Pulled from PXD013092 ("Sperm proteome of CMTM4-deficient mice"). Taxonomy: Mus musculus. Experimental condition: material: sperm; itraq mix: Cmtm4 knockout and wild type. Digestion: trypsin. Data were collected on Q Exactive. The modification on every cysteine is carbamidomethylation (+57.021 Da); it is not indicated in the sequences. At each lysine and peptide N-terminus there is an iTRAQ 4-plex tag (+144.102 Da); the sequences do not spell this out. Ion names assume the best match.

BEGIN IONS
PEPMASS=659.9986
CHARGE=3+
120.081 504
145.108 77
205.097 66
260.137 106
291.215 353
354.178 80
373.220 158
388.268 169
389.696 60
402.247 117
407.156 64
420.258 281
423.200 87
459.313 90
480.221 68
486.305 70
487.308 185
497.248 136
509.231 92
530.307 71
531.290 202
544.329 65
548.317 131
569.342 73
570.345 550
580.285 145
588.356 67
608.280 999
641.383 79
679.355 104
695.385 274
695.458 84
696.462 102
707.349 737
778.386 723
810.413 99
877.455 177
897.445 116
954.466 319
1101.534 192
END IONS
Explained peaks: 120.081 F immonium; 145.108 tag ion; 205.097 internal FG; 291.215 y1; 402.247 y2-H2O; 407.156 internal FGSD; 420.258 y2; 423.200 b2; 480.221 b3; 530.307 y3-H2O; 531.290 y3-NH3; 548.317 y3; 580.285 a4; 608.280 b4; 679.355 a5; 695.385 y4; 707.349 b5; 778.386 b6; 810.413 y5; 877.455 b7; 897.445 y6; 954.466 y7; 1101.534 y8
Peptide call: YDGQVAVFGSDFQEK
Reliability: 0.99
Competing matches: -
PTMs: only the fixed ones; Molecular formula: C84[13C]6H132N20[15N]2O28; Calculated mass: 1976.9723 Da; Precursor mass error: +0.8 ppm; Intensity explained: 73%; Bonds covered: 13 of 14; Protein match: Ubiquitin-like modifier-activating enzyme 1 (Uba1, Q02053); Protein's organism: Mus musculus; Stretches of unproven order: Y1-D2